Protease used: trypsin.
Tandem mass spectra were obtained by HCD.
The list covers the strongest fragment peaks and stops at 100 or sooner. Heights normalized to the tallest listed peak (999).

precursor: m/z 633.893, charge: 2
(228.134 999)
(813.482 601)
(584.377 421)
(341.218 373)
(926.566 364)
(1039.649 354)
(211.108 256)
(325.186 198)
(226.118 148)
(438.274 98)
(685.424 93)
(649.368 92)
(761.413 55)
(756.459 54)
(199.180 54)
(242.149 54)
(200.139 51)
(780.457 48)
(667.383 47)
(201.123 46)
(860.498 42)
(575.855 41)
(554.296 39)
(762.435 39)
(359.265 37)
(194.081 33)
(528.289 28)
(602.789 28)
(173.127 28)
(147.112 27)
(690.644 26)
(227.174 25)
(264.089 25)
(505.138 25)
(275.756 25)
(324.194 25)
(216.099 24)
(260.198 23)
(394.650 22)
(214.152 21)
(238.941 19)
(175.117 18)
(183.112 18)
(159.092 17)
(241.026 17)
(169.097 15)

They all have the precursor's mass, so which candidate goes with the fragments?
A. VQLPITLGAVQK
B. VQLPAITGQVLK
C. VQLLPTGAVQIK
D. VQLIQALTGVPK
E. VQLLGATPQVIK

E, which is VQLLGATPQVIK. The matched b and y ions number 6 for A, 9 for B, 8 for C, 7 for D and 12 for E.

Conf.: very strong, 99%
Fragment matches:
147.112 y1 +K
260.198 y2 +I
359.265 y3 +V
584.377 y5 +PQ
685.424 y6 +T
756.459 y7 +A
813.482 y8 +G
926.566 y9 +L
1039.649 y10 +L
228.134 b2 +VQ
341.218 b3 +L
780.457 b8
211.108 b2-NH3
324.194 b3-NH3
200.139 a2
199.180 internal-LL-CO
226.118 internal-PQ
227.174 internal-LL
242.149 internal-QL
325.186 internal-PQV
438.274 internal-PQVI